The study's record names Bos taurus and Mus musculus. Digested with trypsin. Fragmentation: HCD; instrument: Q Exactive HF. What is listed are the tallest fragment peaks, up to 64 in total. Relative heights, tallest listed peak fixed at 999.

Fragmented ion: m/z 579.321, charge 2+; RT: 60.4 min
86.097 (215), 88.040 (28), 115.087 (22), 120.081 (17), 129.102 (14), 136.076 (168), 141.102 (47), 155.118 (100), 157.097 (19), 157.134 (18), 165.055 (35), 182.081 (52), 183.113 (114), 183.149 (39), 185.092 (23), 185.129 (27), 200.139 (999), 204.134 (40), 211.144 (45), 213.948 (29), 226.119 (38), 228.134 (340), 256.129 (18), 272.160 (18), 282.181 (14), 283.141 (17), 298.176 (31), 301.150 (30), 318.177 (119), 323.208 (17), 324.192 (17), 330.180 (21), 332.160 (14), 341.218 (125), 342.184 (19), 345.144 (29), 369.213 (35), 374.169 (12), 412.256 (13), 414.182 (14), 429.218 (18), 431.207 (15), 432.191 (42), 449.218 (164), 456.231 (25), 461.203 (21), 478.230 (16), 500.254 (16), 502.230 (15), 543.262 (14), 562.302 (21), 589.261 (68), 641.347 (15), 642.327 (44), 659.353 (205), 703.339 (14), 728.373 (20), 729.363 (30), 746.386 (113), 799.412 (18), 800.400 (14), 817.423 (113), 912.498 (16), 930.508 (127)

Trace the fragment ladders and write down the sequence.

Precursor neutral mass is 1156.627 Da (m/z 579.321, charge state 2+).

Beginning at water plus a proton (19.018), read the y ions from the C-terminus:
y2 204.134: +185.116 = possibly G + K
y3 318.177: +114.043 = N
y4 449.218: +131.041 = M
y5 562.302: +113.084 = L/I
y6 659.353: +97.051 = P
y7 746.386: +87.033 = S
y8 817.423: +71.037 = A
y9 930.508: +113.085 = L/I
Step from the last y ion to MH+: 227.13 = possibly A + R, or L/I + N, or Q + V

For the b series, read from the N-terminus and start from a proton (1.007):
b2 228.134: +227.127 = possibly A + R, or L/I + N, or Q + V
b3 341.218: +113.084 = L/I
b4 412.256: +71.038 = A

From these steps alone: [227.127 Da]LASPLMN[185.116 Da]. L stands for leucine or isoleucine, which have the same mass.

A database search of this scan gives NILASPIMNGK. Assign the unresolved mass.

Gap 227.127 -> NI (227.127)
Gap 185.116 -> GK (185.116)
Its calculated mass is 1156.627 Da, and the precursor gives 1156.627.

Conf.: 99%
Peak identities: {"86.097": "Imm-L/I", "129.102": "y1-H2O+", "157.097": "internal SP-CO", "157.134": "internal LA-CO", "183.149": "internal PI-CO", "185.092": "internal SP", "185.129": "internal LA", "200.139": "a2+", "204.134": "y2+", "211.144": "internal PI", "228.134": "b2+", "256.129": "internal ASP", "272.160": "internal LAS", "298.176": "internal SPI", "301.150": "y3-NH3+", "318.177": "y3+", "323.208": "b3-H2O+", "324.192": "b3-NH3+", "330.180": "y6++", "341.218": "b3+", "342.184": "internal PIM", "369.213": "internal LASP", "412.256": "b4+", "429.218": "internal SPIM", "431.207": "y4-H2O+", "432.191": "y4-NH3+", "449.218": "y4+", "456.231": "internal PIMN", "562.302": "y5+", "642.327": "y6-NH3+", "659.353": "y6+", "728.373": "y7-H2O+", "729.363": "y7-NH3+", "746.386": "y7+", "799.412": "y8-H2O+", "800.400": "y8-NH3+", "817.423": "y8+", "912.498": "y9-H2O+", "930.508": "y9+"}